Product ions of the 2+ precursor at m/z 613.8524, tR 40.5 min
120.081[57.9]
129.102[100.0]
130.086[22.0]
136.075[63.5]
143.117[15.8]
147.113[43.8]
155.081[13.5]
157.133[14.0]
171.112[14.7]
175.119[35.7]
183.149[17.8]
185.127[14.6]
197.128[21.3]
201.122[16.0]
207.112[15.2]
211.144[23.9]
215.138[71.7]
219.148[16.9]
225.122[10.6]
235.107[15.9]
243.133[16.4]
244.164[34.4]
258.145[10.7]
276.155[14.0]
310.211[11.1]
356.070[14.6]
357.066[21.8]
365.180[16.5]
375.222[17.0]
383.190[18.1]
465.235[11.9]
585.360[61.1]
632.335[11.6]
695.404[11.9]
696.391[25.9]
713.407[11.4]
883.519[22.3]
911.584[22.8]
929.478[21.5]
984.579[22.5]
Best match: ELTGLQPIVEK 0.99
Elemental formula: C55H95N13O18; Theoretical neutral mass: 1225.6918 Da; Precursor error: -1.3 ppm; Backbone bonds with an ion: 7 of 10; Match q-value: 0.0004; Precursor neutral mass: 1225.690 Da
Fragment ions:
| m/z | ion |
|---|---|
| 147.113 | y1 |
| 276.155 | y2 |
| 375.222 | y3 |
| 585.360 | y5 |
| 713.407 | y6 |
| 883.519 | y8 |
| 984.579 | y9 |
| 243.133 | b2 |
| 129.102 | y1-18 |
| 130.086 | y1-17 |
| 258.145 | y2-18 |
| 695.404 | y6-18 |
| 696.391 | y6-17 |
| 225.122 | b2-18 |
| 383.190 | b4-18 |
| 215.138 | a2 |
| 310.211 | internal-PIV |

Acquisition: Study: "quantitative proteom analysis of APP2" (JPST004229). Taxonomy: Arabidopsis thaliana. Digestion: trypsin. Instrument: Orbitrap Exploris 480, HCD.